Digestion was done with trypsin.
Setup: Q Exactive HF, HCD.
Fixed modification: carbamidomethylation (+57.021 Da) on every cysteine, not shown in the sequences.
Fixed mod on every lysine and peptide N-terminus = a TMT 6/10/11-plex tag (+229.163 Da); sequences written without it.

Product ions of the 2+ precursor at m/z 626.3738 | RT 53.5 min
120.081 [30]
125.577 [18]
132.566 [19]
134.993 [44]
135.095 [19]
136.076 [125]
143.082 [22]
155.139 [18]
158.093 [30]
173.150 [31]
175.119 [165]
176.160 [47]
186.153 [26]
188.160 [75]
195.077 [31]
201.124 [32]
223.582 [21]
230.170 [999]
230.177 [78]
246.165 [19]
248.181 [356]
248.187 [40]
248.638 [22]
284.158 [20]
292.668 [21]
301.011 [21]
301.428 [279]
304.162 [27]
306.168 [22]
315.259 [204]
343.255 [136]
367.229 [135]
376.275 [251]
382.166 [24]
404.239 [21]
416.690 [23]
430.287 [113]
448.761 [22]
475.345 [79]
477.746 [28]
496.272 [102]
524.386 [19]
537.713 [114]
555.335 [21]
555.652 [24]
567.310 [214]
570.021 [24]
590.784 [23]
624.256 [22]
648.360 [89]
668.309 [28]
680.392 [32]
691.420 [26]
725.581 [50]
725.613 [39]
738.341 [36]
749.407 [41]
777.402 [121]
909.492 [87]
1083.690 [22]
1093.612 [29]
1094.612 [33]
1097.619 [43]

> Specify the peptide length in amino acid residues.
Length: 7 residues.

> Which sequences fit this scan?
LSMSEVK
How sure: very high

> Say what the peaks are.
230.170 → tag ion
315.259 → a1
343.255 → b1
376.275 → y1
430.287 → b2
475.345 → y2
648.360 → b4
691.420 → y4
749.407 → a5
777.402 → b5
909.492 → y6

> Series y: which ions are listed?
y1, y2, y4 and y6.